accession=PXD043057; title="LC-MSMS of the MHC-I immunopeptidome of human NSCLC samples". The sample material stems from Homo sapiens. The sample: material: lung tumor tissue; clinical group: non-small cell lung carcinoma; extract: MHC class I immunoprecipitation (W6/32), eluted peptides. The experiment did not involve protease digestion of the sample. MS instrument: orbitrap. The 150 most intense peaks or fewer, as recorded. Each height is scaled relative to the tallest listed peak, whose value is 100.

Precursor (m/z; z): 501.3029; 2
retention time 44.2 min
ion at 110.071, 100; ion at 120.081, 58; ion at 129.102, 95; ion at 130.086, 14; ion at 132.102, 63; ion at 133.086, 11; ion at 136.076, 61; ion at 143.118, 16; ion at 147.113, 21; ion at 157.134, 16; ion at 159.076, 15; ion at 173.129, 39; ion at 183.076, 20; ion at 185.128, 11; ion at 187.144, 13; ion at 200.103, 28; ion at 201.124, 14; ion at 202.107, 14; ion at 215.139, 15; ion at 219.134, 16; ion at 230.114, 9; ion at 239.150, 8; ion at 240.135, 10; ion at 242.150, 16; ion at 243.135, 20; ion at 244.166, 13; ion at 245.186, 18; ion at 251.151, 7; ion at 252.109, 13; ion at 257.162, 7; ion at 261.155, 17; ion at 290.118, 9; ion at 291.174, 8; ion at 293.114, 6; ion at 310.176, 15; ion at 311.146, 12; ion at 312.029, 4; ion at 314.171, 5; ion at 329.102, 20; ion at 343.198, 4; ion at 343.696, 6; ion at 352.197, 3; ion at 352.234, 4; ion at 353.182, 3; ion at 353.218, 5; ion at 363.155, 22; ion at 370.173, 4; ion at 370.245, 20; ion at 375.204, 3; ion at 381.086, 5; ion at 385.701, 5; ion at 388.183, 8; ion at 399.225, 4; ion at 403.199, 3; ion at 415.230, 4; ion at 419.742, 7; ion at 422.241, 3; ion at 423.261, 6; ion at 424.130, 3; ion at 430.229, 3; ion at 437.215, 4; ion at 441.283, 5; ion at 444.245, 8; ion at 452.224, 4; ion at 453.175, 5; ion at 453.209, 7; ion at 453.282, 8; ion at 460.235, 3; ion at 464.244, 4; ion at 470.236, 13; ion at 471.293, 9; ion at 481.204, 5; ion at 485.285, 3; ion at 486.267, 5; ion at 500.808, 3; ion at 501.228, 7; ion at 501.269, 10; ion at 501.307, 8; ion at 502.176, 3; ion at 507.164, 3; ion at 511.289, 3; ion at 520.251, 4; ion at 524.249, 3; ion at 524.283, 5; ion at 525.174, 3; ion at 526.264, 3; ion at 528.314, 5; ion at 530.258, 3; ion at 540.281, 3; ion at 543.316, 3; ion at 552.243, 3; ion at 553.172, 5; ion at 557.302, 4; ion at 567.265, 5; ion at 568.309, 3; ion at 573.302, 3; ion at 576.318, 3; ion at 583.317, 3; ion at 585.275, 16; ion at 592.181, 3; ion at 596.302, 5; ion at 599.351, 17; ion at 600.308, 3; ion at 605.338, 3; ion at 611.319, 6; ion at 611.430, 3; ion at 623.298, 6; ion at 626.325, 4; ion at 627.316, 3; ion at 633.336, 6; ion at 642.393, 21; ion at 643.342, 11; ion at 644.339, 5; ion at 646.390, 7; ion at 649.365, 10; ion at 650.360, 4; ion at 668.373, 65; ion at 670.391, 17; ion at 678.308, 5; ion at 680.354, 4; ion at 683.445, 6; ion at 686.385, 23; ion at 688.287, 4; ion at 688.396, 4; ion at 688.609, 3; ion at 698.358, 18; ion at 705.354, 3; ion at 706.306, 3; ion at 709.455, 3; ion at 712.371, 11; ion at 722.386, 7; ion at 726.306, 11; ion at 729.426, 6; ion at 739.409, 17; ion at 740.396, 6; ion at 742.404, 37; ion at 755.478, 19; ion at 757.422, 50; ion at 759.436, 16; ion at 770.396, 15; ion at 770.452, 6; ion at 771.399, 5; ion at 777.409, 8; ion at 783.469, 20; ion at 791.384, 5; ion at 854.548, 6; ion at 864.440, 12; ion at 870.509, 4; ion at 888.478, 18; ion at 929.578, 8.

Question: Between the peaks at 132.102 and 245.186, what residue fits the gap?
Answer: A difference of 113.084 is observed; it matches leucine or isoleucine (L/I), residue mass 113.084.

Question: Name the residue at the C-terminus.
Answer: Residue: leucine or isoleucine (L/I).

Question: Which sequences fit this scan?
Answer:
- KQITQSALL - 99%

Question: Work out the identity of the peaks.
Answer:
* 132.102 = y1
* 239.150 = b2-H2O
* 240.135 = b2-NH3
* 245.186 = y2
* 257.162 = b2
* 291.174 = b5-H2O++
* 343.198 = internal QIT
* 343.696 = b6++
* 352.234 = b3-H2O
* 353.218 = b3-NH3
* 370.245 = b3
* 388.183 = internal TQSA
* 430.229 = internal ITQS
* 453.282 = b4-H2O
* 471.293 = b4
* 501.307 = parent++
* 599.351 = b5
* 668.373 = b6-H2O
* 686.385 = b6
* 729.426 = a7
* 739.409 = b7-H2O
* 740.396 = b7-NH3
* 757.422 = b7
* 870.509 = b8

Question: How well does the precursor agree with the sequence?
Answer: The calculated m/z is 501.3031, so the error is -0.4 ppm.

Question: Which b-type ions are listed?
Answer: b2, b3, b4, b5, b6, b7 and b8.

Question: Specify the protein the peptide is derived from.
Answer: DNA-dependent protein kinase catalytic subunit (PRKDC, P78527), residues 2950 to 2958.

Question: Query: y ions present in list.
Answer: y1 and y2.